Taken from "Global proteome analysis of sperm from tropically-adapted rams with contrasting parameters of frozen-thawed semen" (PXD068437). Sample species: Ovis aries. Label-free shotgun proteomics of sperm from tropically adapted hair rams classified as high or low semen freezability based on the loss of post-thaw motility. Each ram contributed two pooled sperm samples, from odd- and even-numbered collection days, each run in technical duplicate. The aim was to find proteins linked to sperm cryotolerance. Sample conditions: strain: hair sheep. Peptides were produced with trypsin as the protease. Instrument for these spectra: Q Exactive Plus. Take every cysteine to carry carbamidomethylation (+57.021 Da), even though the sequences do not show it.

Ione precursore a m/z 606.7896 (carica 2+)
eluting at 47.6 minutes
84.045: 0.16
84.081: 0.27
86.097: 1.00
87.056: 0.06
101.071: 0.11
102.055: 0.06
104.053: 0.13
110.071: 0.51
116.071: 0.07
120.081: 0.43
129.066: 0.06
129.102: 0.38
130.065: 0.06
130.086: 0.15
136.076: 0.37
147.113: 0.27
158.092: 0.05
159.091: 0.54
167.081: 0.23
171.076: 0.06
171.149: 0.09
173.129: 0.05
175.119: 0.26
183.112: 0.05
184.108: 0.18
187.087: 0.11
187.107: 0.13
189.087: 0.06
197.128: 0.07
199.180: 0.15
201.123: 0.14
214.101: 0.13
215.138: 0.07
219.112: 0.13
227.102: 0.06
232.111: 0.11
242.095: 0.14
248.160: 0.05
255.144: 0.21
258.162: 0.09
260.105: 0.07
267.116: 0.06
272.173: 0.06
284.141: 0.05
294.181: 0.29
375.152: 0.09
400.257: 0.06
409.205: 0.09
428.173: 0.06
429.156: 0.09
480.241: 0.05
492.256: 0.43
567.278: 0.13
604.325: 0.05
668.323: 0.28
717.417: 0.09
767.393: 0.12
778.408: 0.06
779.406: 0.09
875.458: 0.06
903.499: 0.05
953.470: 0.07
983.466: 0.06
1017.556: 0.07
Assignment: QMWVTSADFK - secure, 99%
Molecular formula: C55H81N13O16S
Precursor mass error: +0.1 ppm
Bond coverage: 8 of 9
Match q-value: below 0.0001
Protein: Actin related protein T2 (ACTRT2, A0AC11D443)
Residues: 356-365
Neutral mass: 1211.565 Da
Order not fixed by the main ion series: Q1-M2
What each peak is: imm(W) (159.091); imm(F) (120.081); y(1)-H2O (129.102); y(2) (294.181); y(6) (668.323); imm(K-NH3) (84.081); y(1) (147.113); imm(Q-NH3) (84.045); y(1)-NH3 (130.086); b(2)-H2O (242.095); y(5) (567.278); imm(M) (104.053); y(7) (767.393); a(1) (101.071); a(2) (232.111); y(3) (409.205); TSAD internal (375.152); b(3)-NH3 (429.156); y(8) (953.470); b(2) (260.105); b(3)-H2O (428.173); y(5)++ (284.141); y(4) (480.241)